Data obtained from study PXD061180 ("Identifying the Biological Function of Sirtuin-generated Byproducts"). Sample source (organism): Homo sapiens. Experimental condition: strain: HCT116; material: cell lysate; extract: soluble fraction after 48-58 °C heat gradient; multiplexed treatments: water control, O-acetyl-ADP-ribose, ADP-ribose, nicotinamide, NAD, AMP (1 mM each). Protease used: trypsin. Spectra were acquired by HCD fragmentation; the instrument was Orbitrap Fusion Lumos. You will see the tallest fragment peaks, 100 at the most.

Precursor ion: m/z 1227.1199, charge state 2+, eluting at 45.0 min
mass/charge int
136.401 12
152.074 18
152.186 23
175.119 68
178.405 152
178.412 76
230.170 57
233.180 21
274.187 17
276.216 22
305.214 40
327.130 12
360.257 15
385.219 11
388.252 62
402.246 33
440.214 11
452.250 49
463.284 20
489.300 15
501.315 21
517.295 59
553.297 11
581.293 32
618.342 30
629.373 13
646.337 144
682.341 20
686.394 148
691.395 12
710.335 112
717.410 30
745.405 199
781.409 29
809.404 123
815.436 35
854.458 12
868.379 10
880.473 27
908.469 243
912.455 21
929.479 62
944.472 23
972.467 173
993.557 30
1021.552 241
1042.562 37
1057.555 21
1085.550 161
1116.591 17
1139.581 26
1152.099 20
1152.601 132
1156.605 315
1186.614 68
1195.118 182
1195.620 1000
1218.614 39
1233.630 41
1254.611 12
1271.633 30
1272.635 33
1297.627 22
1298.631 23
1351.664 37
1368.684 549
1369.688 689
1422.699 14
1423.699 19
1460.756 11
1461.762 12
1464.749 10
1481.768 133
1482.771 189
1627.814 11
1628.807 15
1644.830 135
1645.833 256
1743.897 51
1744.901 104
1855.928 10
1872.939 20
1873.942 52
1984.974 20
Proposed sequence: (+304.21)-M(+15.99)EEVYLPDNINEGQVQVR
ID confidence: almost certain
Intensity explained: 72%
Backbone bonds with an ion: 17 of 17
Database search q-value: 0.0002
Organism: Homo sapiens
Peaks accounted for:
- y(12) iso1, 1369.688
- y(12), 1368.684
- y(10), 1156.605
- y(14) iso1, 1645.833
- b(5)-CH4SO, 908.469
- b(6)-CH4SO, 1021.552
- b(4)-CH4SO, 745.405
- y(13) iso1, 1482.771
- precursor-CH4SO^2, 1195.118
- b(5), 972.467
- b(6), 1085.550
- y(6), 686.394
- b(3)-CH4SO, 646.337
- y(14), 1644.830
- y(13), 1481.768
- b(4), 809.404
- b(3), 710.335
- y(15) iso1, 1744.901
- y(1), 175.119
- y(8), 929.479
- b(2)-CH4SO, 517.295
- y(15), 1743.897
- b(1), 452.250
- b(8)-CH4SO, 1233.630
- intact tag, 305.214
- precursor-NH3^2, 1218.614
- y(12)-NH3, 1351.664
- y(9), 1042.562
- y(7), 815.436
- y(11) iso1, 1272.635
- y(3), 402.246
- b(2), 581.293
- y(11), 1271.633
- a(4), 781.409
- y(10)-NH3, 1139.581
- a(5), 944.472
- b(8) iso1, 1298.631
- b(8), 1297.627
- y(8)-NH3, 912.455
- y(4), 501.315
- a(6), 1057.555
- y(16), 1872.939
- y(17)-NH3, 1984.974
- a(3), 682.341
- y(2), 274.187
- y(14)-NH3 iso1, 1628.807
- y(5), 629.373
- y(11)-NH3, 1254.611
- b(10)-CH4SO iso1, 1461.762
- int. PDN, 327.130
- y(14)-NH3, 1627.814
- y(3)-NH3, 385.219
- a(2), 553.297
- b(10)-CH4SO, 1460.756
- int. LPDN, 440.214
- y(13)-NH3, 1464.749
- y(16)-NH3, 1855.928